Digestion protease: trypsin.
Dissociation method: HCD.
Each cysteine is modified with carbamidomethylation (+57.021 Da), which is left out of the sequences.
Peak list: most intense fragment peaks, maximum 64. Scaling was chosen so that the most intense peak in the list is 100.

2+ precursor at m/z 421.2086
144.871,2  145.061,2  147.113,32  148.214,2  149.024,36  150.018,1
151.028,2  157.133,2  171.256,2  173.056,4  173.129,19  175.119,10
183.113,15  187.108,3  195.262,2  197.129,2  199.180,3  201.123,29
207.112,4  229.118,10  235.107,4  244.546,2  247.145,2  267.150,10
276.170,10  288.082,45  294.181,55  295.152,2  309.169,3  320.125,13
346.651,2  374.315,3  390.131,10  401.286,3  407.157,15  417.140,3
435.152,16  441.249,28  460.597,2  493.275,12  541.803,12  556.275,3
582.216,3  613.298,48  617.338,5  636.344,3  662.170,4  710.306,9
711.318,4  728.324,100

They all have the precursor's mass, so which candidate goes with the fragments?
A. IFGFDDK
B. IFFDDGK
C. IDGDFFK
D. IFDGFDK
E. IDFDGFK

C, that is, IDGDFFK.

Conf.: 0.99
Fragment assignments:
m/z 145.061: int. DG-CO
m/z 147.113: y_1
m/z 173.056: int. DG
m/z 201.123: a_2
m/z 229.118: b_2
m/z 276.170: y_2-H2O
m/z 288.082: int. DGD
m/z 294.181: y_2
m/z 320.125: int. GDF
m/z 435.152: int. DGDF
m/z 441.249: y_3
m/z 556.275: y_4
m/z 613.298: y_5
m/z 728.324: y_6